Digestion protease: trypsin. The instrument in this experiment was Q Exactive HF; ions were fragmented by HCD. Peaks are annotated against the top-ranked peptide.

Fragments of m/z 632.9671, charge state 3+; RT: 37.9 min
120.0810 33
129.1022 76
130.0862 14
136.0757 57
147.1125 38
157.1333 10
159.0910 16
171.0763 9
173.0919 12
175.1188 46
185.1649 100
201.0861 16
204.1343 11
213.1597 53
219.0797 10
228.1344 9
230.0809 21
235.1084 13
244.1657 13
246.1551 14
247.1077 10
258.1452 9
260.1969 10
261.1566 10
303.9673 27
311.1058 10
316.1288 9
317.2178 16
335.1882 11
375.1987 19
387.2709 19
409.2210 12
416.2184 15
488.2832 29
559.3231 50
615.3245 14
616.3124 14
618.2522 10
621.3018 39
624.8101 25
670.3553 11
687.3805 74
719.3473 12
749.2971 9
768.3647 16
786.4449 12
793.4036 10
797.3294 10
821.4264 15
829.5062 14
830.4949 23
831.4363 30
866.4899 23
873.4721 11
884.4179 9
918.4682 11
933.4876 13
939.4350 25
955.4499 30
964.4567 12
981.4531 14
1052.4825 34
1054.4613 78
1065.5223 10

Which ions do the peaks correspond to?
y1 (175.1188), y3 (375.1987), y4 (488.2832), y5 (559.3231), y6 (687.3805), y7 (786.4449), y8 (873.4721), b5 (618.2522), b6 (749.2971), y6-NH3 (670.3553), y6-H2O^2 (335.1882), a2 (219.0797)

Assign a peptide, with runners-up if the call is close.
  DMKDQMSTSSVQALAER (near certain, 99%)

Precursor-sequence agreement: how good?
The error is +4.1 ppm relative to the theoretical m/z of 632.9645.

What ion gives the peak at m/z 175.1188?
That's y1 at m/z 175.1188, in other words the last residue (R), charge 1+.

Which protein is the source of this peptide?
Syntaxin-6 (STX6, O43752), residues 101 to 117.